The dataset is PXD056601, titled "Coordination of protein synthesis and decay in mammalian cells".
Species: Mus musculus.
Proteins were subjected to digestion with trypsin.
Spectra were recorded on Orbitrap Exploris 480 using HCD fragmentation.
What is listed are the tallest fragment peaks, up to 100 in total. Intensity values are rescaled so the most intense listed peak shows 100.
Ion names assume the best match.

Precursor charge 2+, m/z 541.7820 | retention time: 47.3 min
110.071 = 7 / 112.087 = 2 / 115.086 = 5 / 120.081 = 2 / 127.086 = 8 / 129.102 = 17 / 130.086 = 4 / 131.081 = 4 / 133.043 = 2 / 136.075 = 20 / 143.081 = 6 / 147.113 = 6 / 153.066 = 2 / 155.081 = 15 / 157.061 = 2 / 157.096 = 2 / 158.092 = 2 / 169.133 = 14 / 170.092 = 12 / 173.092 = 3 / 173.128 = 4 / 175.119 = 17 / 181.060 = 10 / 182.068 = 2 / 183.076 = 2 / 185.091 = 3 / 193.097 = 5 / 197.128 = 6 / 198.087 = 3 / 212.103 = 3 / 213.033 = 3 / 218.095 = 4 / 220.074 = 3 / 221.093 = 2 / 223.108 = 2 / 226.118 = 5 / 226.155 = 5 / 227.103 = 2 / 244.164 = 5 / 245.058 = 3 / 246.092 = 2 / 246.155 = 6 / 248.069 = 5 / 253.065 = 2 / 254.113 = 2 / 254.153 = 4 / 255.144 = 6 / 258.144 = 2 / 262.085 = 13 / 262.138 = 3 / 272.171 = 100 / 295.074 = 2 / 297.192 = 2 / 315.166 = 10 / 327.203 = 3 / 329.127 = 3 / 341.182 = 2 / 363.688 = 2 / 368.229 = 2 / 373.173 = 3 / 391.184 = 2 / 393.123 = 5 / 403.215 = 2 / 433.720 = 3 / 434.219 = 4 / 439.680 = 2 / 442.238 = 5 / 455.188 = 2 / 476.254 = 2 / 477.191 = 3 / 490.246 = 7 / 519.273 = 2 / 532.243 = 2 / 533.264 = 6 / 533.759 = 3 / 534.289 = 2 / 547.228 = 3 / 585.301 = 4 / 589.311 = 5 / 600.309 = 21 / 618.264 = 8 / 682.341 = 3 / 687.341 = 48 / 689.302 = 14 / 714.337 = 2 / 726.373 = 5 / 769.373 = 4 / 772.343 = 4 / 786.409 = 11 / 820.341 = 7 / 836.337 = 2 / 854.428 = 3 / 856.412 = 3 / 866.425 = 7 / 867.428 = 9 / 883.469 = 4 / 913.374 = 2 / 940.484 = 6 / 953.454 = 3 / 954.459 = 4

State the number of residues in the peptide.
Length: 12 residues.

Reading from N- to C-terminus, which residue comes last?
The residue is arginine (R).

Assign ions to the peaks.
175.12 is y1, 246.16 is y2, 600.31 is y6, 687.34 is y7, 786.41 is y8, 883.47 is y9, 442.24 is y9(2+), 940.48 is y10, 143.08 is b2, 158.09 is y1-17, 433.72 is y9-17(2+), 115.09 is a2, 533.26 is parent-17(2+), 226.12 is internal AGP, 341.18 is internal GPVS, 112.09 is imm(R-17)

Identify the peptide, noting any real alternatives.
AAGPVSGPAEAR
P(correct): 99%
Looks chimeric with: SC(cam)EAGYSPSYKEDK (3+), giving 147.11 is y1, 248.07 is b2, 262.14 is y2, 391.18 is y3, 682.34 is y5, 769.37 is y6, 866.43 is y7, 953.45 is y8